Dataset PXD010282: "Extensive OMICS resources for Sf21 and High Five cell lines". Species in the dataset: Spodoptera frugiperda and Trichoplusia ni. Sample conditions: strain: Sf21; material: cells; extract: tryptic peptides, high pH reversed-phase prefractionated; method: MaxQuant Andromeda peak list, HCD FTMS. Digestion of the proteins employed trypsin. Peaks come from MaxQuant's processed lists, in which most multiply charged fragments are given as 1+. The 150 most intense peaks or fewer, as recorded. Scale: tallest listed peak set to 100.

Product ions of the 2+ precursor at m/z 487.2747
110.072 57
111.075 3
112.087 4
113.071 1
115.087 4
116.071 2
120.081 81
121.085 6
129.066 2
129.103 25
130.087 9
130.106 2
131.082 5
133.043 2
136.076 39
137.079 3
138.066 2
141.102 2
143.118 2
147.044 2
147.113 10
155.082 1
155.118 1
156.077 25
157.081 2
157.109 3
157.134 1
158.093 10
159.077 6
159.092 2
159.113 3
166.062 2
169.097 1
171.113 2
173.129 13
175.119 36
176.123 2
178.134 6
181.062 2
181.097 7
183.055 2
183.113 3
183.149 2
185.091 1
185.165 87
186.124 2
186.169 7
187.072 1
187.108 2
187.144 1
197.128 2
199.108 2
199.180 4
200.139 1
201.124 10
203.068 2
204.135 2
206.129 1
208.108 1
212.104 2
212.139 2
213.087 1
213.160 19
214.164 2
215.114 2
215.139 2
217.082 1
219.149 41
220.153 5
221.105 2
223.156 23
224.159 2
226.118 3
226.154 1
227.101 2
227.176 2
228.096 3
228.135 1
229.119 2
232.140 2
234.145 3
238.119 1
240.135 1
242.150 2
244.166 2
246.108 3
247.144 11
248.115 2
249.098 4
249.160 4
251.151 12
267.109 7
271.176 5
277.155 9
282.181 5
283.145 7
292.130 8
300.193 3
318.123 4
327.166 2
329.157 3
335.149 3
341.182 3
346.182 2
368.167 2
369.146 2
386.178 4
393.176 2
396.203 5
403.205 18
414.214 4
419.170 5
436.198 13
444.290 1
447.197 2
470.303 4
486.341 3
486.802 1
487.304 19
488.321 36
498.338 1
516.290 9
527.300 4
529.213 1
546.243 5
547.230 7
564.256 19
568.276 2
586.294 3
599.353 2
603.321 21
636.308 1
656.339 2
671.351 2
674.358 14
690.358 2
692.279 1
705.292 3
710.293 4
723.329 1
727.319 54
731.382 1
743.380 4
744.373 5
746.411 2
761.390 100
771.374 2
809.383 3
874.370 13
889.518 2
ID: VISASLGNGR (very strong, 99%)
Modified residues: none; Elemental formula: C40H72N14O14; Calculated monoisotopic mass: 972.5352 Da; Explained intensity: 32%; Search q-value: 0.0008; Order taken from the database: V1-I2
Fragment annotation: [(112.087, "imm. R-NH3"), (157.109, "y_1-H2O"), (158.093, "y_1-NH3"), (175.119, "y_1"), (176.123, "y_1+i"), (185.165, "a_2"), (186.169, "a_2+i"), (213.160, "b_2"), (214.164, "b_2+i"), (215.114, "y_2-NH3"), (228.096, "int(SAS-H2O)"), (232.140, "y_2"), (246.108, "int(SAS)"), (282.181, "b_3-H2O"), (300.193, "b_3"), (329.157, "y_3-NH3"), (346.182, "y_3"), (386.178, "y_4-NH3"), (403.205, "y_4"), (516.290, "y_5"), (586.294, "y_6-NH3"), (603.321, "y_6"), (674.358, "y_7"), (743.380, "y_8-H2O"), (761.390, "y_8")]